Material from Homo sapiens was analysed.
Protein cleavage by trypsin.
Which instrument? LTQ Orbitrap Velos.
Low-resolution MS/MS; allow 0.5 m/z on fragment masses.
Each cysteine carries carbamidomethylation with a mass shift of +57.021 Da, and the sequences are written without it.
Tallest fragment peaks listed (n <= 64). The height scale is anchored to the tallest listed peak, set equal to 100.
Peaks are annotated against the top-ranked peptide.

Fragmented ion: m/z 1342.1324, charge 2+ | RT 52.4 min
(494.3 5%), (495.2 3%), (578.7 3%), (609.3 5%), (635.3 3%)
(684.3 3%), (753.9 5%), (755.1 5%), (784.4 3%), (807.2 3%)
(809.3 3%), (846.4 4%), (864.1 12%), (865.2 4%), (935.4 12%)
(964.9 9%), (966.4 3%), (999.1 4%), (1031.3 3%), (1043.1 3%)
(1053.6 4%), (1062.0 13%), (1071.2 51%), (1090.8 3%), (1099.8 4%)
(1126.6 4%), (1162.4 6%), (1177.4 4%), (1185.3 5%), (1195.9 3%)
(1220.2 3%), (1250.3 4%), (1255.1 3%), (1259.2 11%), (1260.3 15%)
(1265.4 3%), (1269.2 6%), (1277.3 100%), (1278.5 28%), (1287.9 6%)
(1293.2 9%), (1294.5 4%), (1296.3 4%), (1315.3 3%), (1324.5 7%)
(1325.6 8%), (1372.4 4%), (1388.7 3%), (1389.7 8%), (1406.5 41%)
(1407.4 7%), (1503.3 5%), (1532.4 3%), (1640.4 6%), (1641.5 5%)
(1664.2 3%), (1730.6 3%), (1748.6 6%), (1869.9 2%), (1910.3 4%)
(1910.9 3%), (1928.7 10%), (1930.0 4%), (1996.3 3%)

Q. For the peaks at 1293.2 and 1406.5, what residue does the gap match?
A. The distance between the peaks is 113.3, which fits the residue mass of leucine or isoleucine (L/I), 113.1.

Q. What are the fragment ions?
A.
mz,ion
609.3,y5
935.4,y8
1277.3,y11
1928.7,y16
964.9,y16^2
1071.2,y18^2
755.1,b7
1043.1,b9
1293.2,b11
1406.5,b12
1748.6,b15
1031.3,y9-18
1259.2,y11-18
1372.4,y12-18
1062.0,y18-18^2
1389.7,b12-17
1730.6,b15-18
1265.4,a11
1260.3,y11-17 or b22-18^2
1278.5,y11 iso1
1407.4,b12 iso1

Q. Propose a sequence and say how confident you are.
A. ALENDPDCKHLIPMNPNDDSLFK
Posterior probability: 99%

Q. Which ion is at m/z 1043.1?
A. m/z 1043.1 = b9; the first 9 residues (ALENDPDCK), charge 1+.

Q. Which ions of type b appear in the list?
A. b7, b9, b11, b12 and b15.